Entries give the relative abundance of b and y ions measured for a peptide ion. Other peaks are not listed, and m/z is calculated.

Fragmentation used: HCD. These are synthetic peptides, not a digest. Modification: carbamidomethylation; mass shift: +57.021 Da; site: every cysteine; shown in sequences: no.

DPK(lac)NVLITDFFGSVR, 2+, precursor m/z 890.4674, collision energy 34
[175.119, 100] "y1"
[213.087, 16] "b2"
[413.203, 31] "b3"
[414.206, 24] "y7²⁺"
[418.241, 12] "y4"
[527.246, 26] "b4"
[626.314, 24] "b5"
[712.378, 46] "y6"
[827.405, 17] "y7"
[928.452, 38] "y8"
[1041.536, 53] "y9"
[1154.620, 32] "y10"

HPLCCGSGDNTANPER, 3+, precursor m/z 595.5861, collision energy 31
[175.119, 70] "y1"
[201.111, 14] "y3²⁺"
[235.119, 60] "b2"
[254.620, 1] "b4²⁺"
[258.132, 4] "y4²⁺"
[304.162, 6] "y2"
[344.175, 2] "y6²⁺"
[363.147, 4] "b6²⁺"
[401.214, 100] "y3"
[406.663, 4] "b7²⁺"
[435.173, 8] "b8²⁺"
[492.687, 2] "b9²⁺"
[508.234, 24] "b4"
[515.257, 98] "y4"
[530.736, 1] "y10²⁺"
[549.708, 4] "b10²⁺"
[559.247, 8] "y11²⁺"
[586.294, 87] "y5"
[600.232, 18] "b11²⁺"
[668.264, 8] "b5"
[687.342, 31] "y6"
[692.772, 1] "b13²⁺"
[725.286, 23] "b6"
[801.385, 23] "y7"
[812.318, 18] "b7"
[869.339, 7] "b8"
[916.412, 10] "y8"
[973.433, 8] "y9"
[984.366, 15] "b9"
[1060.465, 2] "y10"
[1098.409, 5] "b10"
[1270.494, 2] "b12"

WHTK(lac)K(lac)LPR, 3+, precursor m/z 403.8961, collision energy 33
[136.589, 3] "y2²⁺"
[175.119, 95] "y1"
[272.172, 100] "y2"
[324.146, 50] "b2"
[385.256, 36] "y3"
[425.193, 22] "b3"
[585.372, 22] "y4"
[625.309, 31] "b4"
[785.488, 4] "y5"
[886.536, 4] "y6"

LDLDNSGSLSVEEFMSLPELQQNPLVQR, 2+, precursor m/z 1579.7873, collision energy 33
[175.119, 9] "y1"
[229.118, 3] "b2"
[303.178, 15] "y2"
[402.246, 6] "y3"
[457.229, 2] "b4"
[515.330, 1] "y4"
[571.272, 1] "b5"
[612.383, 26] "y5"
[726.426, 10] "y6"
[802.358, 3] "b8"
[854.484, 10] "y7"
[915.442, 2] "b9"
[982.543, 14] "y8"
[1002.474, 2] "b10"
[1095.627, 10] "y9"
[1224.670, 2] "y10"
[1321.722, 100] "y11"
[1434.806, 13] "y12"
[1521.838, 19] "y13"
[1652.879, 10] "y14"
[1799.947, 5] "y15"
[1928.990, 1] "y16"